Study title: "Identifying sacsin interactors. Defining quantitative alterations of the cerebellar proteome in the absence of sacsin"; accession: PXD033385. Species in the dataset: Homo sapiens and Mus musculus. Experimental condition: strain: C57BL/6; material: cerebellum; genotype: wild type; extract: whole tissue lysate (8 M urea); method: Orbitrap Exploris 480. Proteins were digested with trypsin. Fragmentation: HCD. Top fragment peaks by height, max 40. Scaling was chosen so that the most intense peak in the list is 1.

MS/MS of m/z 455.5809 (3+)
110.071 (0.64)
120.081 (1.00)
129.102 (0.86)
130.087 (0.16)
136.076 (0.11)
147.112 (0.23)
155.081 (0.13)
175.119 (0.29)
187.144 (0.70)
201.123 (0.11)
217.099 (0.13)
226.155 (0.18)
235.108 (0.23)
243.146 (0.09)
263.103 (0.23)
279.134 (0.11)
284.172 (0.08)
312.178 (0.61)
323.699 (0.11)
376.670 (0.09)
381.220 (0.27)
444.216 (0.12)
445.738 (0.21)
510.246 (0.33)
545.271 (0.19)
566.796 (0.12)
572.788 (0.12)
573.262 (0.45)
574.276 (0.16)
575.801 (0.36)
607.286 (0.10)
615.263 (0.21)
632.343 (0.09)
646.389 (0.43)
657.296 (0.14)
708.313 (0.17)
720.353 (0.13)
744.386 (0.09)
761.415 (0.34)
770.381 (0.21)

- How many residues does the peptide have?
  A total of 11 residues.

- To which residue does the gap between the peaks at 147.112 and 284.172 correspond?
  Taking the difference yields 137.060, in agreement with histidine (H), residue mass 137.059.

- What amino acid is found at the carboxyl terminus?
  K (lysine).

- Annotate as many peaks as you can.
  129.102 y(1)-18, 187.144 a(2), 110.071 immonium H, 312.178 y(5)^2, 575.801 y(9)^2, 381.220 y(3), 147.112 y(1), 130.087 y(1)-17, 566.796 y(9)-18^2, 632.343 y(10)^2, 284.172 y(2)

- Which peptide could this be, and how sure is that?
  * TIERNQEIPHK (0.99)

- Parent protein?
  Serine/threonine-protein phosphatase 6 catalytic subunit (PPP6C, O00743, Homo sapiens), residues 178 to 188; the same sequence is also encoded elsewhere (other genes: 1).

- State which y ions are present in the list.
  y1, y2, y3, y5, y9 and y10.

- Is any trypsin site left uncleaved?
  The sequence shows 1: after R4.

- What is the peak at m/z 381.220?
  At m/z 381.220 the ion is y(3), which denotes the last 3 residues (PHK), charge 1+.